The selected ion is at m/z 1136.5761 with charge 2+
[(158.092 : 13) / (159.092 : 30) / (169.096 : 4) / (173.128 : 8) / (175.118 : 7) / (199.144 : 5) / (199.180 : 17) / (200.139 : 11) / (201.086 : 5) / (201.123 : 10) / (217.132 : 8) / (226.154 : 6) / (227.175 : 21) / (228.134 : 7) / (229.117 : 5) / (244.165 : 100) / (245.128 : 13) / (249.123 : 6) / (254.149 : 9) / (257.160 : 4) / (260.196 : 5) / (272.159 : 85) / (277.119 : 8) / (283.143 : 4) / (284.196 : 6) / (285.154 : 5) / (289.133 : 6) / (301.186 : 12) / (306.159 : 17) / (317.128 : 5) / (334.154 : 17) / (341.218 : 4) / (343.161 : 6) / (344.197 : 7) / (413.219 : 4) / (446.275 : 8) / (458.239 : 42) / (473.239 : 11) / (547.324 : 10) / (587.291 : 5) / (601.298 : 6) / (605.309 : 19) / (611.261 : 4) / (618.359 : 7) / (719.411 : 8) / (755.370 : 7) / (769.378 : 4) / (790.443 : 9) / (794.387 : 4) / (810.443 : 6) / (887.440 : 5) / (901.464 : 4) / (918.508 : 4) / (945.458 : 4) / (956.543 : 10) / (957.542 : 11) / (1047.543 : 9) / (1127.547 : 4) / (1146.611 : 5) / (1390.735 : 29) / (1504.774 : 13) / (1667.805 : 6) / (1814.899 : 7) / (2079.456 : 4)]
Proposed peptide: [+57.0215]-TLWFYNPFVEQATATWLK, 75%; alternatively something unlisted, 25%
Peak annotations: 260.196 = y2, 446.275 = y3, 547.324 = y4, 618.359 = y5, 719.411 = y6, 790.443 = y7, 918.508 = y8, 1047.543 = y9, 1146.611 = y10, 1390.735 = y12, 1504.774 = y13, 1814.899 = y15, 272.159 = b2, 458.239 = b3, 605.309 = b4, 254.149 = b2-H2O, 587.291 = b4-H2O, 244.165 = a2, 201.123 = VE-CO internal, 217.132 = PF-CO internal, 229.117 = VE internal, 245.128 = PF internal, 306.159 = WF-CO internal, 334.154 = WF internal, 344.197 = PFV internal, 473.239 = PFVE internal, 601.298 = PFVEQ internal, 611.261 = WFYN internal, 159.092 = W immonium

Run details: The sample is from Escherichia coli. Digested with trypsin. Data were collected with HCD fragmentation on Q Exactive.